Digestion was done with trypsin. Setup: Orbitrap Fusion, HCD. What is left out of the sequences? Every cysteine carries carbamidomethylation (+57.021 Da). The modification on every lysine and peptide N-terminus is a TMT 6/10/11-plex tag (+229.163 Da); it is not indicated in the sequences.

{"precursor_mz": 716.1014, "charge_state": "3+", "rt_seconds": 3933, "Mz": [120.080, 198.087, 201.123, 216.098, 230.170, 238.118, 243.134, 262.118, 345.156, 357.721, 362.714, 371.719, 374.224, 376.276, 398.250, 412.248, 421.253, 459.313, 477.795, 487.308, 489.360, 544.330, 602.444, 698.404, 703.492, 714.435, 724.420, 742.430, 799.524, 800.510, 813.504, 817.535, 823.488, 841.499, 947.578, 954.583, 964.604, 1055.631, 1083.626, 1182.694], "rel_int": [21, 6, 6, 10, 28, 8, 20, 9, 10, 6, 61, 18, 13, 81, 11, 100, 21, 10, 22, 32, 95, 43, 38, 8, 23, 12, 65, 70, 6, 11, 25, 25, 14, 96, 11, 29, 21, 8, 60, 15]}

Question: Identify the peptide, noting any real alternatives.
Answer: GSIGPTVLEVFNTLLK
ID confidence: 99%
Lower-ranked matches: none in contention

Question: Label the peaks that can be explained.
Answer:
F immonium	120.080
internal NT-H2O	198.087
internal SI	201.123
internal NT	216.098
whole tag	230.170
internal LE	243.134
internal FN	262.118
b2	374.224
y1	376.276
a3	459.313
b3	487.308
y2	489.360
b4	544.330
y3	602.444
y4	703.492
a6	714.435
b6-H2O	724.420
b6	742.430
y5-H2O	799.524
y5-NH3	800.510
a7	813.504
y5	817.535
b7-H2O	823.488
b7	841.499
y6-NH3	947.578
b8	954.583
y6	964.604
a9	1055.631
b9	1083.626
b10	1182.694

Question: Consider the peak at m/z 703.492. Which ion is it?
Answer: m/z 703.492: y4, the last 4 residues (TLLK), charge 1+.

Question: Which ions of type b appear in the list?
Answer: b2, b3, b4, b6, b7, b8, b9 and b10.

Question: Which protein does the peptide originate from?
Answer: EFR3 homolog A (Efr3a, A0ABK0LXL3), residues 355 to 370.